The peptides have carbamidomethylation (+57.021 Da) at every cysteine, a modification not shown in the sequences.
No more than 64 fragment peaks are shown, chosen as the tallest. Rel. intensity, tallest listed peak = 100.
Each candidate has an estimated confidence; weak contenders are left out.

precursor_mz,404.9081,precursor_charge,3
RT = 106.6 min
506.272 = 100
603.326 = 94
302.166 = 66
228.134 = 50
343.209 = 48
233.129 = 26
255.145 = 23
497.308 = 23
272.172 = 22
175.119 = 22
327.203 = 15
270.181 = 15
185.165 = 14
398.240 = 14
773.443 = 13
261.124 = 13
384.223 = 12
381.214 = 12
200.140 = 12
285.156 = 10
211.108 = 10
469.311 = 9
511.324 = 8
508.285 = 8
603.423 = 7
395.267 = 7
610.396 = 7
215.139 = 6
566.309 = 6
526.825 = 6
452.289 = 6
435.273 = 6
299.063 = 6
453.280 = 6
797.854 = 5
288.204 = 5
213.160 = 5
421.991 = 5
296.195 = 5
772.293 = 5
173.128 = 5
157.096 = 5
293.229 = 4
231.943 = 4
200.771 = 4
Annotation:
mz,ion
175.119,y1+
272.172,y2+
343.209,y3+
506.272,y4+
603.326,y5+
302.166,y5++
228.134,b2+
327.203,b3+
497.308,b5+
610.396,b6+
255.145,y2-NH3+
211.108,b2-NH3+
200.140,a2+
469.311,a5+
185.165,int(VI-CO)
213.160,int(VI)
233.129,int(PY-CO)
261.124,int(PY)
270.181,int(VIG)
398.240,int(QVIG)
Shortlist:
#1 VQVIGIPYAPR | 99%
Mods: none | Molecular formula: C57H93N15O14 | Matched intensity: 78% | From protein: Large ribosomal subunit protein uL14 (rplN, O67570) | Location: 19-29 | Taxon: Aquifex aeolicus | Precursor neutral mass: 1211.702 Da | Stretches of unproven order: V1-Q2, I4-G5

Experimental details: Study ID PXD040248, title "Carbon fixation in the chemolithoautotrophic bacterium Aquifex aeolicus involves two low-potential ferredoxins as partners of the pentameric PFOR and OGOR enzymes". Sample: Aquifex aeolicus. Recorded for this sample: strain: VF5; material: cells; medium: SME mineral medium with thiosulfate under H2/CO2; time: late exponential phase; extract: total protein extract (5% SDS), S-Trap digestion. The protease used was trypsin. Which instrument and fragmentation? Q Exactive and HCD.